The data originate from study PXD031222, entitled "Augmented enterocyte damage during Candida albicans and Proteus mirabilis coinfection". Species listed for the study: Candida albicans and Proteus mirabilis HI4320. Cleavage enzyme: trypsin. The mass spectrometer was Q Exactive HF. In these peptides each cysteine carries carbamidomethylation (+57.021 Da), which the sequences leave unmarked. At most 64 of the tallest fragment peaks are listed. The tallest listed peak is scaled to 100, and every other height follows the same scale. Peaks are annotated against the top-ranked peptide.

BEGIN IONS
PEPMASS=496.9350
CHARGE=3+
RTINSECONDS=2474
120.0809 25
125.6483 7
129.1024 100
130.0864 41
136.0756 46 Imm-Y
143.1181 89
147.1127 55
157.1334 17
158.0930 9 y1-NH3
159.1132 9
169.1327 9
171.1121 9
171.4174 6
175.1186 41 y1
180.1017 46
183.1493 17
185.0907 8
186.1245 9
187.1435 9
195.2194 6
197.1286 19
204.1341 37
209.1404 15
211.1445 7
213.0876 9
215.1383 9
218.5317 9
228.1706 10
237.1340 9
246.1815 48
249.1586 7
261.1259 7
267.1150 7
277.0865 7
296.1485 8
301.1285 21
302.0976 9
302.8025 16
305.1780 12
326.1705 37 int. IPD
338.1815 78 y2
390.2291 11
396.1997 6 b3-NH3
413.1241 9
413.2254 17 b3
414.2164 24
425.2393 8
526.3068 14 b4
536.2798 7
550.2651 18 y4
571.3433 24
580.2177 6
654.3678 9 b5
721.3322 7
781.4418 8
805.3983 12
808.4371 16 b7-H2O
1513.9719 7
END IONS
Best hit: RQQLQATIPDYR (0.99)
Mods: none
Calculated monoisotopic mass: 1487.7845 Da
Error: -0.9 ppm
Share of listed intensity explained: 26%
Bond coverage: 6 of 11
Protein match: Conjugal transfer protein (pilX5, B1VJ48)
Location: 230-241
Protein's organism: Proteus mirabilis
Stretches of unproven order: R1-Q3, A6-I8, P9-D10